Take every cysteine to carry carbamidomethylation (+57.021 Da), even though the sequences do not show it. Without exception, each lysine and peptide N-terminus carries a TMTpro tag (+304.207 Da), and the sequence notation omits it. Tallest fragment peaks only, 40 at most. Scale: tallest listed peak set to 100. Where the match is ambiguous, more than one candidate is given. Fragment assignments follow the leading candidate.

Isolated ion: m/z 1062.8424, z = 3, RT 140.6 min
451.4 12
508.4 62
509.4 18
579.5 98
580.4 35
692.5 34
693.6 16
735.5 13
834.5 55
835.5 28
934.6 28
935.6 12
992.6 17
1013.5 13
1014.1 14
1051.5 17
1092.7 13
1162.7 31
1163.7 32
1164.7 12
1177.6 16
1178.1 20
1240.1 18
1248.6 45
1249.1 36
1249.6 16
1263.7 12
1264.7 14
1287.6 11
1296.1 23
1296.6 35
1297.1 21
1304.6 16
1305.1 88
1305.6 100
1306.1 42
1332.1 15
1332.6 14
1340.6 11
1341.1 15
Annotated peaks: 451.4 y1, 508.4 y2, 509.4 y2 13C, 579.5 y3, 580.4 y3 13C, 692.5 y4, 693.6 y4 13C, 735.5 b4, 834.5 b5, 835.5 b5 13C, 934.6 y6, 935.6 y6 13C, 992.6 b7, 1092.7 y8, 1162.7 b9, 1263.7 b10, 1304.6 b22^2
Top candidate: EGDEVGTGITDDNEDENSANQIAGK
Match confidence: 0.90
Not ruled out: none found
Modifications: only the fixed ones
Mass error: -1.2 ppm
Cleavages seen: 11 of 24
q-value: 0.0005
Source protein: Integrator complex subunit 14 (INTS14, Q96SY0)
Protein's organism: Homo sapiens

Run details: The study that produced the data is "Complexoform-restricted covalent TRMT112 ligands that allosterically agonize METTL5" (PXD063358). The sample originates from Homo sapiens. Conditions of this sample: strain: Ramos; material: cells; extract: streptavidin enrichment of probe-labelled proteins (protein-directed ABPP); method: TMT multiplex, MS3, Orbitrap; multiplexed conditions: DMSO or competitors FWG-1A, FWG-1B, FWG-2A, FWG-2B (50 µM, 3 h) followed by alkyne probes FWG-3A, FWG-3B, FWG-4A, FWG-4B (10 µM, 1 h); fraction: 02. Protease used: trypsin. Fragmentation: CID. Low-resolution MS/MS; allow 0.5 m/z on fragment masses.